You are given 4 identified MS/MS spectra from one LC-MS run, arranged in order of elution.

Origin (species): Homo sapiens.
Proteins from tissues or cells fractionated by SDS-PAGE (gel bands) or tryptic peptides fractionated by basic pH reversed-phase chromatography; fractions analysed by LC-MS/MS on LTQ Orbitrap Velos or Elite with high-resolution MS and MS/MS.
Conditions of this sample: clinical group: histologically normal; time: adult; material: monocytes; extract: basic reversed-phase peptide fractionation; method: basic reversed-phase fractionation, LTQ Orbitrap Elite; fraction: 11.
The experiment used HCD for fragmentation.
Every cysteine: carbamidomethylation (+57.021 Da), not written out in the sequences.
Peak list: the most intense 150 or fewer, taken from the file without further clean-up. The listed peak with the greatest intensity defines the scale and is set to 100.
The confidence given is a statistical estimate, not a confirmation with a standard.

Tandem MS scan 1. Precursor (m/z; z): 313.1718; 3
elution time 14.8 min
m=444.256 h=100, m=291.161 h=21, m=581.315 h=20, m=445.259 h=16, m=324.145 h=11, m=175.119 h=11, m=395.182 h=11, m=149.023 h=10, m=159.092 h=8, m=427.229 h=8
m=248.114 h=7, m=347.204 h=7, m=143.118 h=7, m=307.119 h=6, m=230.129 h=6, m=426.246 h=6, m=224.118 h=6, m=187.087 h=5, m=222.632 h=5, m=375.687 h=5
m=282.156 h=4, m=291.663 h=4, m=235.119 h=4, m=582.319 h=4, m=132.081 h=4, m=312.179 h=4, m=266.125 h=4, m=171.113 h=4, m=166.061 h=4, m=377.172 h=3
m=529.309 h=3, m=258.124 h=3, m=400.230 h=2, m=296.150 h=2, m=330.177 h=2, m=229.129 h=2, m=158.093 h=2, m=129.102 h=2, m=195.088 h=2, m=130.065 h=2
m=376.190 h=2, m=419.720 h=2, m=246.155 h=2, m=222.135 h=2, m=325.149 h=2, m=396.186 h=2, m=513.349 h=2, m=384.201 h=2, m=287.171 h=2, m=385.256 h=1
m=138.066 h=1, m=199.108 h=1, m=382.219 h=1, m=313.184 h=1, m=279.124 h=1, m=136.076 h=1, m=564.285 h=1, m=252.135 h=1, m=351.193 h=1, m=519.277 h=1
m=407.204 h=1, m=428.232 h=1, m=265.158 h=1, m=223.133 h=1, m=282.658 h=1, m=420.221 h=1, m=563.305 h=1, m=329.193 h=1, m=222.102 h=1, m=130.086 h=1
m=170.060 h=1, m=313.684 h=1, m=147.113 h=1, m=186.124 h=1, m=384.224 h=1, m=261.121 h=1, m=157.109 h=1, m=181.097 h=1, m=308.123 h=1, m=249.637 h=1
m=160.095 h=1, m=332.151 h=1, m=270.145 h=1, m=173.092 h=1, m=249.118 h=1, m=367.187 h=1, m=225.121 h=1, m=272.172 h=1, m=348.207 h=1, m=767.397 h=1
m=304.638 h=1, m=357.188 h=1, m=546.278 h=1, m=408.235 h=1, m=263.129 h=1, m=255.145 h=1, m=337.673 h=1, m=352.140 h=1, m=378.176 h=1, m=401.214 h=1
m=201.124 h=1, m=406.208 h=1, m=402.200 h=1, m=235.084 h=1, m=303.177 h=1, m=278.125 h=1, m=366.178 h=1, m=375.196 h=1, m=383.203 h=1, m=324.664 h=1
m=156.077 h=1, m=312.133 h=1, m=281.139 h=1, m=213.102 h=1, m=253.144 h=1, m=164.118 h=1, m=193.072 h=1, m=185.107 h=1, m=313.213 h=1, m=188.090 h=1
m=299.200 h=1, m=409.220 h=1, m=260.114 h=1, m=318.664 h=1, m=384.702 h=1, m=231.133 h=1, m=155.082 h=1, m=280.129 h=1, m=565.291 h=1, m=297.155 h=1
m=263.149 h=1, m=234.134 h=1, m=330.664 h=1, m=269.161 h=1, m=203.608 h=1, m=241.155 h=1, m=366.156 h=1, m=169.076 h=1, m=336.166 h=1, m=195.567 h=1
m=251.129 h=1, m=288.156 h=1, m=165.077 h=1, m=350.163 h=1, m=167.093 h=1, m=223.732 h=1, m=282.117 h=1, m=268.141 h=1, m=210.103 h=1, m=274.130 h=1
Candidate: VAWHPTAR
Assignment confidence: very high
Mass error: +0.6 ppm
Peak assignments:
y4	444.26
y5^2+	291.16
y5	581.32
y4 13C	445.26
int WH	324.15
y1	175.12
int AWH	395.18
Imm-W	159.09
y4-NH3	427.23
y3	347.20
a2	143.12
int AW-CO	230.13
y4-H2O	426.25
y4^2+	222.63
y6-NH3^2+	375.69
y5-H2O^2+	282.16
y5^2+ 13C	291.66
int HP	235.12
y5 13C	582.32
b2	171.11
int AW	258.12
int WH-CO	296.15
y3-NH3	330.18
y2-NH3	229.13
y1-NH3	158.09
y6-NH3^2+ 13C	376.19
y7^2+	419.72
y2	246.16
int WH 13C	325.15
int AWH 13C	396.19
y6^2+	384.20
int PT	199.11
y5-NH3	564.29
int PTA-H2O	252.14
int HPTA	407.20
y4-NH3 13C	428.23
y4^2+ 13C	223.13
y5-H2O^2+ 13C	282.66
y7^2+ 13C	420.22
y5-H2O	563.31
a3	329.19
y1-H2O	157.11
int PT-H2O	181.10
Imm-W 13C	160.10
int PTA	270.15
int TA	173.09
y3 13C	348.21
y6	767.40
b3	357.19
b6-H2O^2+	337.67
y6-H2O^2+	375.20
y6^2+ 13C	384.70
int AW-CO 13C	231.13
int TA-H2O	155.08
y5-NH3 13C	565.29
int WH-CO 13C	297.16
int HPT	336.17

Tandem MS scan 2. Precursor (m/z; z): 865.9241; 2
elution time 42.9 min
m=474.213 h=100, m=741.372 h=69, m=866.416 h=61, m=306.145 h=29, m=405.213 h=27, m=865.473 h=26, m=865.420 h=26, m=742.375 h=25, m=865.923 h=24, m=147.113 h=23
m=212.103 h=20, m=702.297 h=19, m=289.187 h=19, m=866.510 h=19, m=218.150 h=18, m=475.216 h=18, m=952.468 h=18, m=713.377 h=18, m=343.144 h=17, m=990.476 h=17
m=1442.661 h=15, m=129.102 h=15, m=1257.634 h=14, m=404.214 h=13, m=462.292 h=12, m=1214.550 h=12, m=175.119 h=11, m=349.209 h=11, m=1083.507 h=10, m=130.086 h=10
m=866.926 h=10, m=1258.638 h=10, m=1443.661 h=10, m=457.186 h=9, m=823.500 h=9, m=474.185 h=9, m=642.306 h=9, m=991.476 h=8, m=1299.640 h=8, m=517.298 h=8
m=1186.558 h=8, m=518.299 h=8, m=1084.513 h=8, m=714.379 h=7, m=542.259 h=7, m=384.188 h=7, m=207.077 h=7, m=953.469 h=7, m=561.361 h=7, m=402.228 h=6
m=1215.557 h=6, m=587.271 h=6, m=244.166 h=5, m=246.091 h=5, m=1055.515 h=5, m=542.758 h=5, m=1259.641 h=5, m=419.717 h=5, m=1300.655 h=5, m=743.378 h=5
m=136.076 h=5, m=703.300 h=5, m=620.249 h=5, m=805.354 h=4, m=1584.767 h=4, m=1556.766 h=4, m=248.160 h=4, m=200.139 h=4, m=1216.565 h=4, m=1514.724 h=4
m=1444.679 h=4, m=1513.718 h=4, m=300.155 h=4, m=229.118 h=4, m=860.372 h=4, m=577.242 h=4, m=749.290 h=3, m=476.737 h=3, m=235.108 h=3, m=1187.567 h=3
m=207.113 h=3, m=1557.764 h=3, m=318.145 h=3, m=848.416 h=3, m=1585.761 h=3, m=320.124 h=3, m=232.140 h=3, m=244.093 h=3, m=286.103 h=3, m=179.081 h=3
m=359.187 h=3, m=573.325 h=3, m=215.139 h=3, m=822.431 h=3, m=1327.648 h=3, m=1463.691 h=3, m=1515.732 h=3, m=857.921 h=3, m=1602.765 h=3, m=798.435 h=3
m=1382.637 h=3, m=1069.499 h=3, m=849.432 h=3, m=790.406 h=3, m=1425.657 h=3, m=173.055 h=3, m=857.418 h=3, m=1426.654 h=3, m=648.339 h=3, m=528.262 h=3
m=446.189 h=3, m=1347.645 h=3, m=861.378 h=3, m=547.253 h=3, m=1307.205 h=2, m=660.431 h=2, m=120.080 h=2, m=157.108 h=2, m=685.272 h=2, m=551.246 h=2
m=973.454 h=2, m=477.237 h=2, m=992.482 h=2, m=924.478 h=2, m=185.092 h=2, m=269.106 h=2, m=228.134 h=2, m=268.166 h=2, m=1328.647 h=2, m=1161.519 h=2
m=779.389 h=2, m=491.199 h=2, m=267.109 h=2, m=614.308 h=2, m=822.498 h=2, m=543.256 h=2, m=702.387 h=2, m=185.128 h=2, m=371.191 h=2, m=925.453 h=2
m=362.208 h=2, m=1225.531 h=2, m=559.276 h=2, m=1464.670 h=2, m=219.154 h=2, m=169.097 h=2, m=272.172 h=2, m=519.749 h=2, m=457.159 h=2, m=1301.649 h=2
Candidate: RAMDPAVPNMMIDAAK
Assignment confidence: very high
Mass error: +1.3 ppm
Peak assignments:
b4	474.21
b7	741.37
b7 13C	742.38
parent^2+	865.92
y1	147.11
int PN	212.10
int PNMMID	702.30
y3	289.19
y2	218.15
b4 13C	475.22
b9	952.47
a7	713.38
int PNM	343.14
y9	990.48
b13	1442.66
y1-H2O	129.10
y12	1257.63
y4	404.21
b11	1214.55
b10	1083.51
y1-NH3	130.09
y12 13C	1258.64
b13 13C	1443.66
b4-NH3	457.19
int PNMM	474.19
b6	642.31
y9 13C	991.48
y5	517.30
a11	1186.56
b10 13C	1084.51
a7 13C	714.38
b10^2+	542.26
b9 13C	953.47
b11 13C	1215.56
int PNMMI	587.27
int NM	246.09
a10	1055.52
b10^2+ 13C	542.76
y12 13C2	1259.64
b8^2+	419.72
b7 13C2	743.38
int PNMMID 13C	703.30
y2-H2O	200.14
b11 13C2	1216.57
int IDA	300.16
int ID	229.12
b9^2+	476.74
a11 13C	1187.57
b3	359.19
parent-NH3^2+ 13C	857.92
parent-NH3^2+	857.42
y6	648.34
y9-NH3	973.45
b9^2+ 13C	477.24
y9 13C2	992.48
a9	924.48
int PAV	268.17
int MMID	491.20
a6	614.31
b10^2+ 13C2	543.26
int IDAA	371.19
y2 13C	219.15
int PA	169.10

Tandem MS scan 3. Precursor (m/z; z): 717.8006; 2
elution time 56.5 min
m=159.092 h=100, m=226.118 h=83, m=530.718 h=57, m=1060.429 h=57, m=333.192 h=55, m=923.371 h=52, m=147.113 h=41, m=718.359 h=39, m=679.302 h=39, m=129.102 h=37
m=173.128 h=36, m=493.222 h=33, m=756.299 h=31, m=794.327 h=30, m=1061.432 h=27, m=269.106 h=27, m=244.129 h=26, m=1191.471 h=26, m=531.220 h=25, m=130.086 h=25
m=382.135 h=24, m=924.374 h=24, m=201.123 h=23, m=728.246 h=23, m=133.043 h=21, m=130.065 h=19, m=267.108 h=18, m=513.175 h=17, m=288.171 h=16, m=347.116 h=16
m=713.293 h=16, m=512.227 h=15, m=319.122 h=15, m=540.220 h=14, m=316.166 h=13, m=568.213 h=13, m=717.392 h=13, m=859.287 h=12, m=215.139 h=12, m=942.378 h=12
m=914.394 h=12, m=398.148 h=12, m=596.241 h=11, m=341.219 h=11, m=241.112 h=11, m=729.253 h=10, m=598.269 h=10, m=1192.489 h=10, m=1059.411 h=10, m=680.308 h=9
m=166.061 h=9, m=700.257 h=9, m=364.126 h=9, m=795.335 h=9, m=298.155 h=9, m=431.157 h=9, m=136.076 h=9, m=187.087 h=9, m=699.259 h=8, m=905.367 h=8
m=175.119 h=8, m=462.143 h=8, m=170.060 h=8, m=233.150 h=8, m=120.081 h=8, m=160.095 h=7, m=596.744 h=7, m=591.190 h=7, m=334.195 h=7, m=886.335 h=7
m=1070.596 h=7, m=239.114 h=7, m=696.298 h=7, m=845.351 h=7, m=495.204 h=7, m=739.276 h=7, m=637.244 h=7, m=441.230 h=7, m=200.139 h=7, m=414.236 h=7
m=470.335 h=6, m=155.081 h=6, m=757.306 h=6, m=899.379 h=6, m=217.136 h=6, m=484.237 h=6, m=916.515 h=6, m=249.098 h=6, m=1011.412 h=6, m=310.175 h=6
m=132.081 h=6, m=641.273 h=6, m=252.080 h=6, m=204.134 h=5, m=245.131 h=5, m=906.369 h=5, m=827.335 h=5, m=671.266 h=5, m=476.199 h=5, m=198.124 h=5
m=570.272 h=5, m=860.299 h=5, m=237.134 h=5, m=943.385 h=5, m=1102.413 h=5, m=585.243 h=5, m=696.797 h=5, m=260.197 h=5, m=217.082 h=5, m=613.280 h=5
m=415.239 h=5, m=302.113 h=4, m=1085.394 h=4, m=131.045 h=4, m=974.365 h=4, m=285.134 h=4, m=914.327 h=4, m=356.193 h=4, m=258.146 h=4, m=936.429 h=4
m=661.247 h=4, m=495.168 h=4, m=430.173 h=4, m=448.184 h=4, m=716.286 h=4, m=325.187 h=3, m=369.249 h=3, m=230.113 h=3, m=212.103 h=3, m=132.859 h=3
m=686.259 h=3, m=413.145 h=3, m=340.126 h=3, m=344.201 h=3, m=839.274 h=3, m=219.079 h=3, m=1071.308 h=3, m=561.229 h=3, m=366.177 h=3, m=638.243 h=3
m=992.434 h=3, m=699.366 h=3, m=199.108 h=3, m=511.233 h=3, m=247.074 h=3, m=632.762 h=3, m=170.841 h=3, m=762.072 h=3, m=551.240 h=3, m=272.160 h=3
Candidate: [Carbamyl]-SIMHEDWCWK
Assignment confidence: very high
Mass error: +0.7 ppm
Peak assignments:
Imm-W	159.09
b2-H2O	226.12
y7^2+	530.72
y7	1060.43
y2	333.19
y6	923.37
y1	147.11
y4	679.30
y1-H2O	129.10
y3	493.22
b6	756.30
y5	794.33
y7 13C	1061.43
int MH	269.11
b2	244.13
y8	1191.47
y7^2+ 13C	531.22
y1-NH3	130.09
int HED	382.14
y6 13C	924.37
Imm-C(cam)	133.04
int HE	267.11
int MHED	513.18
int WC	347.12
b4	512.23
int WC-CO	319.12
y2-NH3	316.17
int HEDW	568.21
b7	942.38
int MHE	398.15
y8^2+	596.24
int MH-CO	241.11
y4 13C	680.31
int HED-H2O	364.13
y5 13C	795.34
int EDW	431.16
y6-H2O	905.37
int DWC	462.14
Imm-W 13C	160.10
y8^2+ 13C	596.74
int EDWC	591.19
y2 13C	334.20
int HE-CO	239.11
b6 13C	757.31
int IM-CO	217.14
a4	484.24
int HE-H2O	249.10
b5	641.27
int IM	245.13
y6-H2O 13C	906.37
y3-NH3	476.20
b7 13C	943.39
b8	1102.41
a5	613.28
int DW	302.11
b1	131.05
int EDW-H2O	413.15
int IMHE	511.23

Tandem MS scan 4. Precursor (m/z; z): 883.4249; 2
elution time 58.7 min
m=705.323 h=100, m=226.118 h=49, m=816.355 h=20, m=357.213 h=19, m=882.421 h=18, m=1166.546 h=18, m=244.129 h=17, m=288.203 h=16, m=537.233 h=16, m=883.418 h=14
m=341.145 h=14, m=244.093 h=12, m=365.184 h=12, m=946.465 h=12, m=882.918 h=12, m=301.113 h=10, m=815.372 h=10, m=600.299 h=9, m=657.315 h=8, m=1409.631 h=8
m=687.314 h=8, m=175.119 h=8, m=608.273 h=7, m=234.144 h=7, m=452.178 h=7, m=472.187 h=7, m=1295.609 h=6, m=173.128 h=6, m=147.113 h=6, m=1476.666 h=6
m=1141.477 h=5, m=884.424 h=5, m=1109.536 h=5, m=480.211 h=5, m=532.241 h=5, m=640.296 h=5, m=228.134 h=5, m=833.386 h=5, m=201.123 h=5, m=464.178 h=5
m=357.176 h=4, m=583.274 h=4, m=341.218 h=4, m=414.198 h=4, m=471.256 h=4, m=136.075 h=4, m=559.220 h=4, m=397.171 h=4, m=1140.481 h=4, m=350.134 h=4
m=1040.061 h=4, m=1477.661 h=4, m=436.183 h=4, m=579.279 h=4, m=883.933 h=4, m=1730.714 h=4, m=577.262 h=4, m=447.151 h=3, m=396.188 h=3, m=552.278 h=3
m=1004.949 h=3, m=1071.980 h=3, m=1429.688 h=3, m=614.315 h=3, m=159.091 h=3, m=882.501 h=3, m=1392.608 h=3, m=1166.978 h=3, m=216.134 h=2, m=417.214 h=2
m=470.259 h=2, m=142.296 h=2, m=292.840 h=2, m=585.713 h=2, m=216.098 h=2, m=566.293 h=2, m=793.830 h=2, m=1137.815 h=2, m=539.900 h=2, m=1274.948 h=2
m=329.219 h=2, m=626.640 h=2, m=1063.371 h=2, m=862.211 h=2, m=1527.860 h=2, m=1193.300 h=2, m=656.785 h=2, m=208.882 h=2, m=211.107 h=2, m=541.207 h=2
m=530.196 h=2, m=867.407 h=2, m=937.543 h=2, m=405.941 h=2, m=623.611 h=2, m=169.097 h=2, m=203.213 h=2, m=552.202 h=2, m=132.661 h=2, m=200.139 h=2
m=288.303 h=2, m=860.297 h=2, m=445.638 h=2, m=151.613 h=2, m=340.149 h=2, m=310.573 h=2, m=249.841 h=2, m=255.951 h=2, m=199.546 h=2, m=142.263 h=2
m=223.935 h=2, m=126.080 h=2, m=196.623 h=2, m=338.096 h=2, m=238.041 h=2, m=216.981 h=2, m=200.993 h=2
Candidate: [Carbamyl]-SLLNEGYLQPAGDMSK
Assignment confidence: very high
Mass error: -0.0 ppm
Peak assignments:
y7	705.32
b2-H2O	226.12
y8-NH3	816.36
b3	357.21
y11	1166.55
b2	244.13
y5	537.23
int PAGD	341.15
int NE	244.09
y3	365.18
y9	946.47
int NEG	301.11
y8-H2O	815.37
b5	600.30
b6	657.32
y13	1409.63
y7-H2O	687.31
y6	608.27
y2	234.14
int PAGDM	472.19
y1	147.11
y10	1109.54
y4	480.21
b6-NH3	640.30
int LN	228.13
y8	833.39
int NEGY	464.18
int LNE	357.18
b5-NH3	583.27
int LLN	341.22
int LNEG	414.20
b4	471.26
Imm-Y	136.08
int PAGDMS	559.22
int EGY	350.13
y13-NH3	1392.61
a2	216.13
int LLNE	470.26
int NE-CO	216.10
a3	329.22
int PA	169.10
int LN-CO	200.14